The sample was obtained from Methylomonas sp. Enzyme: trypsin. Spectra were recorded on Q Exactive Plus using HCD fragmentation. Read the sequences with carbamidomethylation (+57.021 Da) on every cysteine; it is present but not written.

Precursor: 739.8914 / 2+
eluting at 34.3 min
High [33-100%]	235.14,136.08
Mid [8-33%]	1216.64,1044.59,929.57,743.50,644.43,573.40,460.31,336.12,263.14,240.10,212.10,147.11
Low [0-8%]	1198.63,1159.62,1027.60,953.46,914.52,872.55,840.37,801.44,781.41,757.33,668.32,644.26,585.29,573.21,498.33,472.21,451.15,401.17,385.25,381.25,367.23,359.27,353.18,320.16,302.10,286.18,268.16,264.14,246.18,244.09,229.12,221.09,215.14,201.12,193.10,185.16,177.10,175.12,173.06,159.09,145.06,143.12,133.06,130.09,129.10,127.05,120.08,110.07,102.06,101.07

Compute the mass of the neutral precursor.
In daltons, 1477.768, from (m/z − 1.00728) × 2.

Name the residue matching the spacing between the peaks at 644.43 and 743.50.
The residue matching the gap of 99.07 is valine (V), residue mass 99.07.

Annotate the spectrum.
136.08 (Imm-Y), 235.14 (a2), 1216.64 (y12), 263.14 (b2), 644.43 (y6), 460.31 (y4), 1044.59 (y10), 147.11 (y1), 929.57 (y9), 743.50 (y7), 336.12 (internal YGD), 573.40 (y5), 246.18 (y2), 129.10 (y1-H2O), 221.09 (internal YG), 359.27 (y3), 130.09 (y1-NH3), 302.10 (internal N(deam)GE), 215.14 (internal LT), 401.17 (internal N(deam)GEV), 1159.62 (y11), 872.55 (y8), 320.16 (b3), 193.10 (internal YG-CO), 451.15 (internal YGDN(deam)), 173.06 (internal GD), 229.12 (internal EV), 1198.63 (y12-H2O), 145.06 (internal GD-CO), 385.25 (internal VALT), 102.06 (Imm-E), 286.18 (internal ALT), 201.12 (internal EV-CO), 268.16 (internal ALT-H2O)

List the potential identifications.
{"VYGDN(deam)GEVALTLVK": 0.99}

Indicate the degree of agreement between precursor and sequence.
The error is +1.2 ppm, given a calculated m/z of 739.8905.